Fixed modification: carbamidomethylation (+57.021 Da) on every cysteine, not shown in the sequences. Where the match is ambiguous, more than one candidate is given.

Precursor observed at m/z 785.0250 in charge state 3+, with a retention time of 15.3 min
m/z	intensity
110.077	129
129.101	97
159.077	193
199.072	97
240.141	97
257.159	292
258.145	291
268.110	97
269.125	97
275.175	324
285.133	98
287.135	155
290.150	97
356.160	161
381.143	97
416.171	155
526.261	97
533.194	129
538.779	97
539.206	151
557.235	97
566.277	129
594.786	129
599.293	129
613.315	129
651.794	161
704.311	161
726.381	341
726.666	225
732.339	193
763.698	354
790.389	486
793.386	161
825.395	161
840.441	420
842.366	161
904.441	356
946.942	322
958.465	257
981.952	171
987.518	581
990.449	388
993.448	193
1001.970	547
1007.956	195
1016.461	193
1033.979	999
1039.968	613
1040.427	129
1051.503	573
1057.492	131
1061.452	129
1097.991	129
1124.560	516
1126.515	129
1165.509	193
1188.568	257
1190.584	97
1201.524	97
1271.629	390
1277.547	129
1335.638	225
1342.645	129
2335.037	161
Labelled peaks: 275.18 [y2], 269.13 [y4^2], 790.39 [y6], 904.44 [y7], 1051.50 [y8], 526.26 [y8^2], 1188.57 [y9], 594.79 [y9^2], 1335.64 [y10], 825.40 [y13^2], 946.94 [y15^2], 990.45 [y16^2], 1033.98 [y17^2], 1097.99 [y18^2], 732.34 [y18^3], 1126.52 [y19^2], 159.08 [b2], 287.14 [b3], 1165.51 [b11], 651.79 [b12^2], 1039.97 [b18^2], 258.15 [y2-17], 840.44 [y7-64], 1124.56 [y9-64], 1271.63 [y10-64], 958.47 [y16-64^2], 981.95 [y16-17^2], 356.16 [b4-18], 557.24 [b6-18], 763.70 [precursor-64^3]
Candidate peptides: {"TGQSSNEDKAFHFNPRM(ox)DQK": 0.98}
Chemical formula: C98H149N31O35S | From protein: Uncharacterized protein lgals4 isoform X3 (lgals4, A0A9R0BDJ3) | Position in protein: 758-777 | Protein's organism: Cyprinus carpio | Measured neutral mass: 2352.053 Da

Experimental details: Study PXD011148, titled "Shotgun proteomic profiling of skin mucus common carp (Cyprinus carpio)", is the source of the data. Species: Cyprinus carpio. Mucus solubilized in urea/thiourea/CHAPS lysis buffer, sonicated; 1D SDS-PAGE, silver staining, in-gel trypsin digestion; nano-LC on a 25 cm PepMap C18 column, TripleTOF 5600+ with IDA library runs and SWATH quantification. Sample conditions: material: skin mucus; treatment: Ichthyophthirius multifiliis exposure by cohabitation; time: 1 day post-exposure; group: exposed 1 day. Protein digestion was performed with trypsin. Which instrument? TripleTOF 5600.